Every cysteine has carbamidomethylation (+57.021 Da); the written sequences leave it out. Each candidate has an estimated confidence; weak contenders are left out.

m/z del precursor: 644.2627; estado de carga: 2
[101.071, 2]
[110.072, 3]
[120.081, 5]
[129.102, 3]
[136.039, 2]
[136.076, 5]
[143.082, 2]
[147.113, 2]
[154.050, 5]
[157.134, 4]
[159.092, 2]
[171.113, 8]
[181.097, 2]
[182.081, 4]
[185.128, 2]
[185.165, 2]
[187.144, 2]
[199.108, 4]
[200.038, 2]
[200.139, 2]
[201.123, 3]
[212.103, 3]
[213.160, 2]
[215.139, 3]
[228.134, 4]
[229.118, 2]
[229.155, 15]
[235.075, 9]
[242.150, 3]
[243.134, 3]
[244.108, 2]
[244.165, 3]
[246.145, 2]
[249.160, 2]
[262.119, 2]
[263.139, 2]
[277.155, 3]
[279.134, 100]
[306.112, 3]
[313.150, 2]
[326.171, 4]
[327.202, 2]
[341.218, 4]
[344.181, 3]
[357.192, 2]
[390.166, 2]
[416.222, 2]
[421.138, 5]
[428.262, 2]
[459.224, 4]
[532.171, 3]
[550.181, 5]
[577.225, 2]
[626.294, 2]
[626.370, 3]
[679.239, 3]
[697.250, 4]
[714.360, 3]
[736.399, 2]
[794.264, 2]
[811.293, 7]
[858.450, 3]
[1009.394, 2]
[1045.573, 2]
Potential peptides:
  SM[+15.9949]ADEFNPTPY (99%)
Calculated mass: 1286.5125 Da | Bonds covered: 8 of 10 | Observed mass: 1286.511 Da | Termini: one end was not made by the enzyme | Order taken from the database: S1-M2, P8-T9
Marked peaks: 120.081 is imm(F); 136.076 is imm(Y); 171.113 is internal PT-CO; 181.097 is internal PT-H2O; 182.081 is y1; 199.108 is internal PT; 212.103 is internal NP; 235.075 is b2; 262.119 is internal FN; 279.134 is y2; 306.112 is b3; 313.150 is internal NPT; 421.138 is b4; 459.224 is y4-H2O; 532.171 is b5-H2O; 550.181 is b5; 679.239 is b6-H2O; 697.250 is b6; 794.264 is b7-NH3; 811.293 is b7; 1009.394 is b9

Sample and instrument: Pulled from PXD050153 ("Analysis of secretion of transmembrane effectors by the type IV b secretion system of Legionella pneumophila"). The sample is from Legionella pneumophila. Enzyme: trypsin. Acquisition details: instrument Q Exactive, fragmentation HCD.